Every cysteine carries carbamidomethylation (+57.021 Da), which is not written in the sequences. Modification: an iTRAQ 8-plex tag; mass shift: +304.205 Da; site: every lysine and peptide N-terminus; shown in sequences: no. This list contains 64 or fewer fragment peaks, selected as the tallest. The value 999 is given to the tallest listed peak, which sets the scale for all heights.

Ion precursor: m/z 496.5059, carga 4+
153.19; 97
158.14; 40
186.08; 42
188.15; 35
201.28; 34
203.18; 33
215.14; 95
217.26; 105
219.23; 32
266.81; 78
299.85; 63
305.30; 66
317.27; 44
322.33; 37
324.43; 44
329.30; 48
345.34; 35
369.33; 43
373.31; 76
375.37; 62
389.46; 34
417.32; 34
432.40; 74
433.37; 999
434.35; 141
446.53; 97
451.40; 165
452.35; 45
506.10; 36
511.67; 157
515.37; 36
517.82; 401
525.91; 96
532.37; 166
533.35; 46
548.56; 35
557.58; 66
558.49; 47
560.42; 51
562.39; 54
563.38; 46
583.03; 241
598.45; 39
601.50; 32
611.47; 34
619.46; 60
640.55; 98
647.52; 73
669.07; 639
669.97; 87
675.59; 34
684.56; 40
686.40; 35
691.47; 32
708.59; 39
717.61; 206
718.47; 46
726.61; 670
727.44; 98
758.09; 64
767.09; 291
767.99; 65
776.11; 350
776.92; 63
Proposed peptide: QVDGDNSHVEM(+15.99)K
Confidence: very strong
Also possible: none
Source protein: Transferrin receptor protein 1 (Tfrc, Q99376); Protein positions: 28-39; Residues the ladder does not order: S7-V9
Assigned peaks:
217.26  b1^2 or y1-18^2
433.37  b1
446.53  y9^3
451.40  y1
452.35  y1 iso1
515.37  b2-17
517.82  y11^3
525.91  y6^2
532.37  b2
533.35  b2 iso1
583.03  y7^2
598.45  y2
619.46  a3
640.55  y8^2
647.52  b3
669.07  y9^2
686.40  b4-18
717.61  y10-18^2
726.61  y10^2
727.44  y3
767.09  b11^2 or y11-18^2
776.11  y11^2

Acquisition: This sample is of Rattus rattus origin. Sample conditions: material: INS-1E insulinoma cells; strain: INS-1E. Protein digestion was performed with trypsin. Mass spectrometer: LTQ Orbitrap Velos. Fragmentation method: CID. Fragment m/z values are accurate only to about 0.5.